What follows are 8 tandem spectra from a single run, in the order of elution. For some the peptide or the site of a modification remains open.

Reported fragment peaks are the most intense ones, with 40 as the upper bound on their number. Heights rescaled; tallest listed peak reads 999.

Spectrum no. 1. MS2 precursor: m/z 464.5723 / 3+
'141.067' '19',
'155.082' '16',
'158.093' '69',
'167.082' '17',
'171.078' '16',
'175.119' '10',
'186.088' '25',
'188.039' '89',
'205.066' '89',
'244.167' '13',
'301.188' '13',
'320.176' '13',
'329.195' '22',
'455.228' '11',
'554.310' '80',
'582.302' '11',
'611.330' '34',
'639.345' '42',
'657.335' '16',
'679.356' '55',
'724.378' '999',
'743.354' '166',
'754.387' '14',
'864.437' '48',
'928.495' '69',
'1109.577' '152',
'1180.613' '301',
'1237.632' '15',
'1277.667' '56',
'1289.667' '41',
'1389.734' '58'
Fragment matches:
  244.167 y2
  301.188 y3
  1109.577 y12
  1180.613 y13
  1277.667 y14
  582.302 y13-17^2+
Assignment: [Carbamidomethyl]-GPAGERGSPGPAGPK
Est. probability: 30%
Could also be: none

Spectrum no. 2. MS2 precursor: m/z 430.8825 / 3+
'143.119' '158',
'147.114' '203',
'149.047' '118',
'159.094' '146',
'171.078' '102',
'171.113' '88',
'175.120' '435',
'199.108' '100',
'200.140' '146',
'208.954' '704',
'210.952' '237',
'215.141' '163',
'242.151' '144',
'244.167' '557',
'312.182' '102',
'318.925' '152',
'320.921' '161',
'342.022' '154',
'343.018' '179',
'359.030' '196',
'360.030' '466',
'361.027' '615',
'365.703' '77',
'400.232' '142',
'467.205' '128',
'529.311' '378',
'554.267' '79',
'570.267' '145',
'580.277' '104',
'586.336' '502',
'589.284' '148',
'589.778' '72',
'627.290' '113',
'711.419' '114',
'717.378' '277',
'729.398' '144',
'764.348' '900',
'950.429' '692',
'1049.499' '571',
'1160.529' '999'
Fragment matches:
  175.120 y1
  312.182 y2
  570.267 y4
  764.348 y5
  950.429 y6
  1049.499 y7
  589.284 y8^2+
  242.151 b2
  467.205 y6-17^2+
  1160.529 y8-17
  580.277 y8-18^2+
  159.094 imm(W)
Assignment: IQVWH[Carbamidomethyl]EEHR
Est. probability: 65%
Could also be: none

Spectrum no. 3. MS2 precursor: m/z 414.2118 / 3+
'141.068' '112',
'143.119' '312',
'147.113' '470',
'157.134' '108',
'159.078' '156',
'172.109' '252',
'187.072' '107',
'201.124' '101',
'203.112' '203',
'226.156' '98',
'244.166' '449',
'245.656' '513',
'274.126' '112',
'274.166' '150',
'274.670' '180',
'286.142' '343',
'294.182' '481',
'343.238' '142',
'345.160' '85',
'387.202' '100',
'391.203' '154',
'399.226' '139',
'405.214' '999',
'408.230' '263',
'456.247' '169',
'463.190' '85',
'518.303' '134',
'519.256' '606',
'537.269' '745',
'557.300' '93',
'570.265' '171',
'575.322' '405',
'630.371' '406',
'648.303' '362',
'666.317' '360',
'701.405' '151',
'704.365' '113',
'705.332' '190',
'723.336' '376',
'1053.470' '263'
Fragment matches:
  147.113 y1
  294.182 y2
  408.230 y3
  537.269 y4
  666.317 y5
  723.336 y6
  405.214 b3
  203.112 b3^2+
  518.303 b4
  575.322 b5
  704.365 b6
  391.203 y3-17
  519.256 y4-18
  648.303 y5-18
  705.332 y6-18
  387.202 b3-18
  159.078 internal GE-28
  187.072 internal GE
  286.142 internal DLG
Assignment: FK[Methyl]DLGEENFK
Est. probability: 75%
Could also be: FKD[Methyl]LGEENFK (10%)

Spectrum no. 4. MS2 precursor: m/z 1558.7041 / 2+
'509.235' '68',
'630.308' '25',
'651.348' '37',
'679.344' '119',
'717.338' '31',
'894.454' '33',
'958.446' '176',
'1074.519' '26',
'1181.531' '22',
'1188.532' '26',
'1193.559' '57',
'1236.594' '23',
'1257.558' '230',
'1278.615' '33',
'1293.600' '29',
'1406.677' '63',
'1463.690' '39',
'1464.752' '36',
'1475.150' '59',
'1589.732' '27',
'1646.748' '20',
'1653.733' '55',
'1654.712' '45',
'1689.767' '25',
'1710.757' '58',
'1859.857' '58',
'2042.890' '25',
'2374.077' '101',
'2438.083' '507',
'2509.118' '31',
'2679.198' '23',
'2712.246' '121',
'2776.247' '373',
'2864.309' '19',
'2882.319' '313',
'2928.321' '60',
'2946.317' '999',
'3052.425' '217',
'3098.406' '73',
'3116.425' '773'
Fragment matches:
  630.308 y6
  717.338 y7
  958.446 y10
  1257.558 y13
  1653.733 y17
  1710.757 y18
  2042.890 y21
  2438.083 y25
  2509.118 y26
  2679.198 y28
  2776.247 y29
  2946.317 y31
  679.344 b8
  1074.519 b12
  1278.615 b14
  1406.677 b15
  1463.690 b16
  1859.857 b20
  1193.559 y13-64
  1589.732 y17-64
  1646.748 y18-64
  2374.077 y25-64
  2712.246 y29-64
  2882.319 y31-64
  2928.321 y31-18
  651.348 a8
  3116.425 precursor
  509.235 internal P[Oxidation]GPP[Oxidation]GA
Assignment: GLP[Oxidation]GPP[Oxidation]GAP[Oxidation]GPQGFQGPP[Oxidation]GEP[Oxidation]GEP[Oxidation]GASGPM[Oxidation]GPR
Est. probability: 35%
Could also be: none

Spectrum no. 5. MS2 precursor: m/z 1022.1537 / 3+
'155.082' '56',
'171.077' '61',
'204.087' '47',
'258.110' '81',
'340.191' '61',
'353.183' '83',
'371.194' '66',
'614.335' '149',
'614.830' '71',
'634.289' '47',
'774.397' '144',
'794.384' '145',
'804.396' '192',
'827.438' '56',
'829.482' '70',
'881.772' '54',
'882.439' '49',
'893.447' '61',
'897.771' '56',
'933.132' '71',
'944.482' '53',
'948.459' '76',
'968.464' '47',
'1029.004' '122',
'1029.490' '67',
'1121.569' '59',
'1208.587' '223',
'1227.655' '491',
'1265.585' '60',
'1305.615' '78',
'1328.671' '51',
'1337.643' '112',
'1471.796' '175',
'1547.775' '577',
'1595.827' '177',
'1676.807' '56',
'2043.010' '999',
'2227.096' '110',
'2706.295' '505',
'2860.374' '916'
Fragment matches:
  829.482 y7
  1227.655 y11
  614.335 y11^2+
  1595.827 y15
  1029.004 y20^2+
  2227.096 y22
  2706.295 y27
  2860.374 y29
  1265.585 b14
  155.082 internal PG
  171.077 internal P[Oxidation]G
  258.110 internal P[Oxidation]GS
  371.194 internal LP[Oxidation]GS
Assignment: GFPGPP[Oxidation]GPDGLP[Oxidation]GSM[Oxidation]GPP[Oxidation]GTPSVDHGFLVTR
Est. probability: 35%
Could also be: none

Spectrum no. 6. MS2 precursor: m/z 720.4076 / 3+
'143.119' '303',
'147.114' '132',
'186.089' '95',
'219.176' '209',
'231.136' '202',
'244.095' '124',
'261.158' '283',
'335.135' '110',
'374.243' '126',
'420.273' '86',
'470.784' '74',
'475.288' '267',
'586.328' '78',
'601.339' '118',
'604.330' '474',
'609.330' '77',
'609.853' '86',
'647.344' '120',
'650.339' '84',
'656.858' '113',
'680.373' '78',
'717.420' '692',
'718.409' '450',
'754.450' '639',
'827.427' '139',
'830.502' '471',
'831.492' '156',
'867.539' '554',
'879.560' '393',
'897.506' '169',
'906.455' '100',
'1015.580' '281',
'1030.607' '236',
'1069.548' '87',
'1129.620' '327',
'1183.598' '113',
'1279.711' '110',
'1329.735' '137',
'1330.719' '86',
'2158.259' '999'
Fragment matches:
  147.114 y1
  261.158 y3
  374.243 y4
  475.288 y5
  604.330 y6
  717.420 y7
  830.502 y8
  1015.580 y10
  1129.620 y11
  754.450 b7
  867.539 b8
  1030.607 b9
  601.339 b11^2+
  1329.735 b12
  586.328 y6-18
  470.784 y9-18^2+
  656.858 b12-17^2+
  186.089 internal GQ
  244.095 internal NE
  335.135 internal YNG
Assignment: VK[Methyl]VGLNELYNGQILETIGGK
Est. probability: 65%
Could also be: VKVGLNE[Methyl]LYNGQILETIGGK (15%)

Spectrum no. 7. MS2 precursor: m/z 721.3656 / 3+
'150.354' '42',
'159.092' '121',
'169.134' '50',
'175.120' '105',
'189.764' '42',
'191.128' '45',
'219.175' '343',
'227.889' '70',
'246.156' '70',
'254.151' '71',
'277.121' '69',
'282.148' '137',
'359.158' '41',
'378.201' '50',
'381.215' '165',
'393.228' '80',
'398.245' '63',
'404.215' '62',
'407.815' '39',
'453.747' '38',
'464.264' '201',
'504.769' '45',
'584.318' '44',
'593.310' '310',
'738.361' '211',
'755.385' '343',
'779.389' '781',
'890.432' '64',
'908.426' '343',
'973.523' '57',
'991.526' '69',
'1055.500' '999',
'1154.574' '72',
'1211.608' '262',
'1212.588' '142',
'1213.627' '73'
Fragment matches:
  175.120 y1
  246.156 y2
  393.228 y3
  464.264 y4
  593.310 y5
  779.389 y6
  908.426 y7
  1055.500 y8
  1154.574 y9
  1211.608 y10
  398.245 b3
  584.318 b4
  755.385 b6
  890.432 y7-18
  282.148 b2-17
  381.215 b3-17
  738.361 b6-17
  254.151 internal GPV
  277.121 internal FE
  159.092 imm(W)
Assignment: [Carbamidomethyl]-QIVWNGPVGVFEWEAFAR
Est. probability: 60%
Could also be: none

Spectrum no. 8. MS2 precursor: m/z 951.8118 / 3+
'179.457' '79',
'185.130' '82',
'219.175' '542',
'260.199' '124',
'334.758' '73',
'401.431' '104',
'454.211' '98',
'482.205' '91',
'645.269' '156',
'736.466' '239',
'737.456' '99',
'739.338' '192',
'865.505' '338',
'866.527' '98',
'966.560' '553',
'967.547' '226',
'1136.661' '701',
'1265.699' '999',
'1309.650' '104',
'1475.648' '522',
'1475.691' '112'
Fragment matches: none made
Assignment: no confident match

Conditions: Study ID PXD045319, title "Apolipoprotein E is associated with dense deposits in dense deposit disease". The sample analysed here came from Homo sapiens. FFPE kidney sections; glomeruli laser-microdissected, heat-extracted in Tris/zwittergent, reduced (TCEP), alkylated, trypsin/LysC digested; nanoLC C18 80-min gradient, DDA on Orbitrap Exploris 480 or Q Exactive HF. Conditions of this sample: material: laser-microdissected glomeruli (FFPE kidney biopsy); clinical group: dense deposit disease. Proteins were subjected to digestion with trypsin.